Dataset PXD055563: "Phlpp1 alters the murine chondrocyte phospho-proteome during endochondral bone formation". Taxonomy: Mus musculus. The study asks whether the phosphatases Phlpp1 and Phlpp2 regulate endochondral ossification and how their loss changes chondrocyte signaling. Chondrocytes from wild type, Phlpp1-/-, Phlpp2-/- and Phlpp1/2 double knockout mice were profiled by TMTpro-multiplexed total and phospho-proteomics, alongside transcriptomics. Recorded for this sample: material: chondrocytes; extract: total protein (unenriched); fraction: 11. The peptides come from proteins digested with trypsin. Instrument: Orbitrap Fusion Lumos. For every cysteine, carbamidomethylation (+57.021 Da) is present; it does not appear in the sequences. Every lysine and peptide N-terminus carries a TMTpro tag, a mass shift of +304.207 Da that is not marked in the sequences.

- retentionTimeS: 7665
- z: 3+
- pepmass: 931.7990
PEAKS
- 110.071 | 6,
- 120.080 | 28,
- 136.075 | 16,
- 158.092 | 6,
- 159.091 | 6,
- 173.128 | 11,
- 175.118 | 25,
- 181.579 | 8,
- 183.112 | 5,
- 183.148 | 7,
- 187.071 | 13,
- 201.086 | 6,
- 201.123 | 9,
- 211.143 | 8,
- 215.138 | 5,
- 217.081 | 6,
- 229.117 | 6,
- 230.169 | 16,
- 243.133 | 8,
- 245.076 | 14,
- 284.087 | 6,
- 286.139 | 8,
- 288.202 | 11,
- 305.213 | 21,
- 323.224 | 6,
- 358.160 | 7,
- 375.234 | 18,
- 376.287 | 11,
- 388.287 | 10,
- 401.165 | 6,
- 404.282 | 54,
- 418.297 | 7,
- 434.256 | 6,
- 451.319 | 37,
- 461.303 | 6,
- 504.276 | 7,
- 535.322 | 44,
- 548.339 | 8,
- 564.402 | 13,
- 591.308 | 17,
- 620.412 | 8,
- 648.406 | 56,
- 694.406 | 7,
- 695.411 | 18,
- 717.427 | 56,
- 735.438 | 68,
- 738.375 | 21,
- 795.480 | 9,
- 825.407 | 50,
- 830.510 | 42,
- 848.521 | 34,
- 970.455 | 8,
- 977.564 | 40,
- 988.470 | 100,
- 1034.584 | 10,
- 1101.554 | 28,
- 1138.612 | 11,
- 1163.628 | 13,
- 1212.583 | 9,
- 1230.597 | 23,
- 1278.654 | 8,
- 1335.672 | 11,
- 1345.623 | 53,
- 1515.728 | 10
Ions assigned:
175.12  y1
288.20  y2
375.23  y3
504.28  y4
591.31  y5
738.38  y6
825.41  y7
988.47  y8
1101.55  y9
1230.60  y10
1345.62  y11
1515.73  y13
404.28  b1
535.32  b2
648.41  b3
735.44  b4
848.52  b5
977.56  b6
1034.58  b7
1163.63  b8
1278.65  b9
1335.67  b10
158.09  y1-NH3
970.46  y8-H2O
1212.58  y10-H2O
717.43  b4-H2O
830.51  b5-H2O
376.29  a1
620.41  a3
173.13  int(LS-CO)
183.11  int(LS-H2O)
187.07  int(EG)
201.12  int(LS)
215.14  int(LE-CO)
217.08  int(SE)
229.12  int(LD)
243.13  int(LE)
245.08  int(ED)
286.14  int(DGL)
358.16  int(LDE)
401.17  int(DGLD)
120.08  imm F
136.08  imm Y
305.21  cleaved tag
Matches: {"VMLSLEGEDGLDEIYSFSESLR": 0.99}
Mods: only the fixed ones | Elemental formula: C116[13C]7H194N26[15N]2O43S | Calculated monoisotopic mass: 2792.3751 Da | Mass error: +0.0 ppm | Explained intensity: 83% | Backbone bonds with an ion: 21 of 21 | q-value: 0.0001 | Protein's organism: Mus musculus | Precursor neutral mass: 2792.375 Da